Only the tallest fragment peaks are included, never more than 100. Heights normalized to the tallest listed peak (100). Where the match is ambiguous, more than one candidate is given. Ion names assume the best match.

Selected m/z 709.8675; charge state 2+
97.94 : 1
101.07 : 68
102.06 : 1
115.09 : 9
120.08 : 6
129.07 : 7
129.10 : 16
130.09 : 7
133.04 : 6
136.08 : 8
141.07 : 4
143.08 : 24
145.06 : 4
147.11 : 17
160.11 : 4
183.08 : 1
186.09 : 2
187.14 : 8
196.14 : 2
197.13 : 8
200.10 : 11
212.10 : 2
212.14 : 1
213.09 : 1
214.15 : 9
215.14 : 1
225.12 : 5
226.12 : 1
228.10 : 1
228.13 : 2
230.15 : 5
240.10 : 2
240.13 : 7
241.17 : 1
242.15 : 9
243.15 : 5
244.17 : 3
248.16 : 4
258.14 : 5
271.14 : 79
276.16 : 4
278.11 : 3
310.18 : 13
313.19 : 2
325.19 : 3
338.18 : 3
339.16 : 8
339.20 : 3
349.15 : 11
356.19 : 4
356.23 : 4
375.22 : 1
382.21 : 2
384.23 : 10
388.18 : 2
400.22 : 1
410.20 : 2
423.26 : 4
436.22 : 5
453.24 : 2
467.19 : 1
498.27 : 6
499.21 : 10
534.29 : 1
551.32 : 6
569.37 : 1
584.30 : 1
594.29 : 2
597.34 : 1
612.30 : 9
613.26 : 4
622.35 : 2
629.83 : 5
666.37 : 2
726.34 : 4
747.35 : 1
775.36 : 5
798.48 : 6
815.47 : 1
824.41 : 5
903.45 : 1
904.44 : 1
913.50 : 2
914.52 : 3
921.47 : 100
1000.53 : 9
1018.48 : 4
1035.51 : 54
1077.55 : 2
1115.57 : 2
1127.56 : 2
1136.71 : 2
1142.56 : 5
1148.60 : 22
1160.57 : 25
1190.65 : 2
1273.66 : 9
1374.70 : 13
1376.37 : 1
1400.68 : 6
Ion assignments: 101.07: immonium Q | 115.09: a2 | 129.10: y1-H2O | 130.09: y1-NH3 | 136.08: immonium Y | 143.08: b2 | 147.11: y1 | 200.10: int. AQ | 212.10: int. NP | 213.09: int. PD | 214.15: int. QI-CO | 228.13: int. IN | 242.15: int. QI | 243.15: a3 | 271.14: b3 | 310.18: y2 | 313.19: int. AQI | 325.19: int. INP | 356.19: int. QIN | 356.23: a4 | 384.23: b4 | 400.22: int. SAQI | 423.26: y3 | 453.24: int. QINP | 498.27: b5 | 499.21: int. PDSAQ | 534.29: y4-NH3 | 551.32: y4 | 612.30: int. PDSAQI | 622.35: y5 | 629.83: y11-H2O++ | 824.41: y7 | 903.45: y8-H2O | 904.44: y8-NH3 | 921.47: y8 | 1018.48: y9-NH3 | 1035.51: y9 | 1148.60: y10
Rank 1: AAQINPDSAQIYK (confident, 99%)
PTMs: none; Precursor mass error: +0.2 ppm; Cleavages seen: 10 of 12; Protein: Hsp70-interacting protein N-terminal domain-containing protein (NEMVEDRAFT_v1g79755, A7RFM8); Location: 167-179; Measured neutral mass: 1417.720 Da; Residues the ladder does not order: D7-S8

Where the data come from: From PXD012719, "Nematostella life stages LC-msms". In terms of species, the sample is from Nematostella vectensis. The digestion used trypsin. Acquisition instrument: Q Exactive. Peaks come from MaxQuant's processed lists, in which most multiply charged fragments are given as 1+.